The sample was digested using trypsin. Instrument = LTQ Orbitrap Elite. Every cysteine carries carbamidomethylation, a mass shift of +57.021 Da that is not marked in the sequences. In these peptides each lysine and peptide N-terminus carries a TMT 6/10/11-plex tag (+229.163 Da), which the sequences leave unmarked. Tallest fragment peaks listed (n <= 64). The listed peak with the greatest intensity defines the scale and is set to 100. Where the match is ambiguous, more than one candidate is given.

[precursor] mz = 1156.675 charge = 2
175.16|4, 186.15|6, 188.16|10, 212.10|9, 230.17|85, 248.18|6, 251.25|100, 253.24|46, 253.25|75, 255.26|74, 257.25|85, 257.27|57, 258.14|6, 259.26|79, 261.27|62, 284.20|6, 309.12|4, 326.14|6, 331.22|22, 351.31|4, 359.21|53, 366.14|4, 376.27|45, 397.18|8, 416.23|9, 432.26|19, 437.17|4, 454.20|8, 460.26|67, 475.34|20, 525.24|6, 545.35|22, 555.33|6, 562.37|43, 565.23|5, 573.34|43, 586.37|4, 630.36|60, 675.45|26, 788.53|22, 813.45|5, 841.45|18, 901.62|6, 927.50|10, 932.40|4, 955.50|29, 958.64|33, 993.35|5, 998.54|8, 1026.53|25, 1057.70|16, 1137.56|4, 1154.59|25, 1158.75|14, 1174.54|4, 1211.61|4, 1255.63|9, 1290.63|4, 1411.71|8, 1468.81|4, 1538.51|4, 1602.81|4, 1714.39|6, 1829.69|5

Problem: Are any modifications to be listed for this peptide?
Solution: No reportable modification.

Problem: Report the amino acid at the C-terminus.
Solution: K, lysine.

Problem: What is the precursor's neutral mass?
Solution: Multiplying (m/z − 1.00728) by 2 gives a neutral mass of 2311.335 Da.

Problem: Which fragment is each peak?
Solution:
y1 +K	376.27
y2 +V	475.34
y3 +S	562.37
y4 +L	675.45
y5 +L	788.53
y6 +L	901.62
y7 +G	958.64
y8 +V	1057.70
y9 +T	1158.75
b1 +E	359.21
b2 +T	460.26
b3 +L	573.34
b4 +G	630.36
b6 +PN	841.45
b7 +N	955.50
b8 +A	1026.53
b9 +Q	1154.59
b10 +T	1255.63
b3-H2O	555.33
b9-NH3	1137.56
a1	331.22
a2	432.26
a3	545.35
a6	813.45
a7	927.50
a8	998.54
internal-PN	212.10
internal-TVG	258.14
internal-GLL	284.20
internal-PNN	326.14
internal-PNNA	397.18
internal-PNNAQ	525.24
intact tag	230.17

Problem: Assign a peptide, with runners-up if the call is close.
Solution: ETLGPNNAQTVGLLLSVK
Estimated confidence: 0.99

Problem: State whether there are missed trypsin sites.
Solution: None present.

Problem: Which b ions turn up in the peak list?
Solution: b1, b2, b3, b4, b6, b7, b8, b9 and b10.